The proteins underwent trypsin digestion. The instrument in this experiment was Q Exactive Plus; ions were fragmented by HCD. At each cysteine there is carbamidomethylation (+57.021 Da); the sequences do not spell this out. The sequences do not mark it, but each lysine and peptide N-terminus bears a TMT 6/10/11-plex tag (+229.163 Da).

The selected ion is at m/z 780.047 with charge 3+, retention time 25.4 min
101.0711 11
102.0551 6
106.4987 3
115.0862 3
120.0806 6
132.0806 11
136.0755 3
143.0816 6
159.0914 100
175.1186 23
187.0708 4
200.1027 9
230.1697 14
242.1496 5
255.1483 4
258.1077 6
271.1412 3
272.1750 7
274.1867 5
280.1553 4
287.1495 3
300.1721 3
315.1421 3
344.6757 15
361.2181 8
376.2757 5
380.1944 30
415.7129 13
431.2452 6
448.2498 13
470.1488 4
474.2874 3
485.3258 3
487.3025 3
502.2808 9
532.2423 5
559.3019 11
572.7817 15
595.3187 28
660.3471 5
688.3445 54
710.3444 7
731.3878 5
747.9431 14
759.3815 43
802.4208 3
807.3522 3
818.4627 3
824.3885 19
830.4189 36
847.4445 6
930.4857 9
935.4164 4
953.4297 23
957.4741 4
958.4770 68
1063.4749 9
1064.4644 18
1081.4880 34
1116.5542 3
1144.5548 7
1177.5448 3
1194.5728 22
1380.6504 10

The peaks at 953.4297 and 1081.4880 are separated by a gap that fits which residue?
The observed gap, 128.0583, agrees with the residue mass of glutamine (Q), 128.0586.

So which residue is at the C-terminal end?
Arginine, i.e. R.

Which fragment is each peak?
y1 +R (175.1186), y2 +V (274.1867), y3 +S (361.2181), y4 +S (448.2498), y5 +F (595.3187), y6 +D (710.3444), y7 +N (824.3885), y8 +E (953.4297), y9 +Q (1081.4880), y10 +L (1194.5728), y11 +W (1380.6504), b2 +SN (431.2452), b3 +A (502.2808), b4 +G (559.3019), b5 +E (688.3445), b6 +A (759.3815), b7 +A (830.4189), b8 +Q (958.4770), b9 +W (1144.5548), y8-H2O (935.4164), y9-H2O (1063.4749), y9-NH3 (1064.4644), y9-H2O(2+) (532.2423), y10-NH3 (1177.5448), a3 (474.2874), a5 (660.3471), a6 (731.3878), a7 (802.4208), a8 (930.4857), a9 (1116.5542), int(AA-CO) (115.0862), int(AA) (143.0816), int(GE) (187.0708), int(AQ) (200.1027), int(LQ) (242.1496), int(QE) (258.1077), int(AAQ) (271.1412), int(WL-CO) (272.1750), int(QW-CO) (287.1495), int(WL) (300.1721), int(QW) (315.1421), imm Q (101.0711), imm E (102.0551), imm F (120.0806), imm W (159.0914), intact tag (230.1697)

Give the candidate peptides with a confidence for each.
SNAGEAAQWLQENDFSSVR (prob. 99%)